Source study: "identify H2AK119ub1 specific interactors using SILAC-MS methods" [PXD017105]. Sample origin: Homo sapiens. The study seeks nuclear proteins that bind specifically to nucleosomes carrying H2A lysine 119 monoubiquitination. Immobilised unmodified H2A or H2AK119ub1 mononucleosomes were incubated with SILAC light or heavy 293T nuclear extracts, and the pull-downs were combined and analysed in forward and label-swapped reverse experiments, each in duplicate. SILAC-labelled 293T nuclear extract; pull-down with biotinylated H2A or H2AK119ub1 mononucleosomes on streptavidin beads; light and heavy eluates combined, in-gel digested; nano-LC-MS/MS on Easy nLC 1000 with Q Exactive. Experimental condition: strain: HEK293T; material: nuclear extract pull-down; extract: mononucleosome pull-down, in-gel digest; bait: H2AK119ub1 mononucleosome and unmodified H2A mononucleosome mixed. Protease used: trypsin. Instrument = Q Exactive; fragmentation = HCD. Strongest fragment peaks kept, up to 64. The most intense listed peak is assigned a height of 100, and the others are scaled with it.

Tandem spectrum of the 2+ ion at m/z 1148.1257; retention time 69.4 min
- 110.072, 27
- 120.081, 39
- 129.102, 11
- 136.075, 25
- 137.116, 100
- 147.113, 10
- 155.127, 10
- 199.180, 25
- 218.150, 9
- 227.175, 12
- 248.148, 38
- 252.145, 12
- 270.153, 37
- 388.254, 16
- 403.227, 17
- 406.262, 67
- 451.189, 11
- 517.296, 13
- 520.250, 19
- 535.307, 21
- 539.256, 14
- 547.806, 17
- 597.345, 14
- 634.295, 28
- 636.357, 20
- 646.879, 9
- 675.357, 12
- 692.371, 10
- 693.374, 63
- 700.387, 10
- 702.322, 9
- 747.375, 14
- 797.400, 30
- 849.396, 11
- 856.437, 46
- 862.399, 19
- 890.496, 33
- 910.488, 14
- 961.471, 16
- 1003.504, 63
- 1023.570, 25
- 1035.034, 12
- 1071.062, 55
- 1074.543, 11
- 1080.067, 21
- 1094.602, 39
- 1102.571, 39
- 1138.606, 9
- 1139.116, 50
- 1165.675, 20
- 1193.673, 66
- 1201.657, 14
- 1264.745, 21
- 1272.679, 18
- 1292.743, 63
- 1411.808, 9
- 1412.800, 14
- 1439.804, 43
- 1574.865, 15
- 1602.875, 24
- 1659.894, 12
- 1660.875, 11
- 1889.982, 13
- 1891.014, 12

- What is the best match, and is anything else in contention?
  IISSDR(+10.01)DLLAVVFYGTEK(+8.01)DK(+8.01), near certain, 99%

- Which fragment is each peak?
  [(155.127, "y1+"), (270.153, "y2+"), (406.262, "y3+"), (535.307, "y4+"), (636.357, "y5+"), (693.374, "y6+"), (856.437, "y7+"), (1003.504, "y8+"), (1102.571, "y9+"), (1272.679, "y11+"), (890.496, "y15++"), (1035.034, "y18++"), (227.175, "b2+"), (797.400, "b7+"), (910.488, "b8+"), (1023.570, "b9+"), (1094.602, "b10+"), (547.806, "b10++"), (1193.673, "b11+"), (597.345, "b11++"), (1292.743, "b12+"), (646.879, "b12++"), (1439.804, "b13+"), (1602.875, "b14+"), (1659.894, "b15+"), (1889.982, "b17+"), (1071.062, "b19++"), (137.116, "y1-H2O+"), (252.145, "y2-H2O+"), (388.254, "y3-H2O+"), (517.296, "y4-H2O+"), (675.357, "y6-H2O+"), (199.180, "a2+"), (1165.675, "a11+"), (1264.745, "a12+"), (1411.808, "a13+"), (1139.116, "parent-H2O++"), (120.081, "Imm-F"), (136.075, "Imm-Y"), (1412.800, "a13+ iso1")]

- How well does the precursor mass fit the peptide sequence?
  theoretical_mz=1148.1257; error=0.0 ppm.

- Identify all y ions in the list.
  y1, y2, y3, y4, y5, y6, y7, y8, y9, y11, y15 and y18.